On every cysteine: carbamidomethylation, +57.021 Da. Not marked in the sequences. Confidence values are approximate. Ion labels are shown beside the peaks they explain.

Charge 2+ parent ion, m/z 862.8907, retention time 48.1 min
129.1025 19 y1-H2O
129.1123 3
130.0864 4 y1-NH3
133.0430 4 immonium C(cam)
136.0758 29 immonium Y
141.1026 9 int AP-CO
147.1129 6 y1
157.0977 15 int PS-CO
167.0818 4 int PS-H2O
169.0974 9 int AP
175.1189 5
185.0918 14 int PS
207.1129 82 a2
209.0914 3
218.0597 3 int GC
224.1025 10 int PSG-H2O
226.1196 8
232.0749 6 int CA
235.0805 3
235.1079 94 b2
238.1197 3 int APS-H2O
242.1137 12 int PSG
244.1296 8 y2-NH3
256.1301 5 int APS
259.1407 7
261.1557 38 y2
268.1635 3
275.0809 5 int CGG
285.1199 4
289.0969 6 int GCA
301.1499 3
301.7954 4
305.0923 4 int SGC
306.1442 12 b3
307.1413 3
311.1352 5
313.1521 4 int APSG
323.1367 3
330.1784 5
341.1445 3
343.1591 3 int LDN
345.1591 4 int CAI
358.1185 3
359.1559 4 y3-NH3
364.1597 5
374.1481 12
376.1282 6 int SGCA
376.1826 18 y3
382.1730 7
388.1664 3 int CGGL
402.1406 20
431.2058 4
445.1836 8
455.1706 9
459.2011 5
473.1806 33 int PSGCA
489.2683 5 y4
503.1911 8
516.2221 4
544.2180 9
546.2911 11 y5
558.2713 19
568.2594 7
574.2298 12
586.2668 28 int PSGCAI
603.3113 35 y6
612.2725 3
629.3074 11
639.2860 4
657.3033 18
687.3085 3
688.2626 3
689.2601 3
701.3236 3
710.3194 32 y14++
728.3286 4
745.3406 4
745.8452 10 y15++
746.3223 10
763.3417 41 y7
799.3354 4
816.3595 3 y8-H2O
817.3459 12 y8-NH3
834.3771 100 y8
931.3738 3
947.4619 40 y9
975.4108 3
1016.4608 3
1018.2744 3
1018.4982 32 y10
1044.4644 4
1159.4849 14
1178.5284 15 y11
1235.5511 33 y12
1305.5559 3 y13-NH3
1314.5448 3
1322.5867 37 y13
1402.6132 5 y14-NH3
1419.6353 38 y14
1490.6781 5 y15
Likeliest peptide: AYAPSGCAIACGGLDNK
Chance of being right: 99%
Competing matches: none found
Modifications: only the fixed ones | Elemental formula: C71H113N21O25S2 | Monoisotopic mass: 1723.7658 Da | Error: +0.6 ppm | Cleavage: one end was not made by the enzyme

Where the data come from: Species listed for the study: Bos taurus and Mus musculus. Experimental condition: material: retina serial section; section number: 3. For digestion, trypsin was used. The mass spectrometer used was Q Exactive HF, with HCD as the fragmentation method.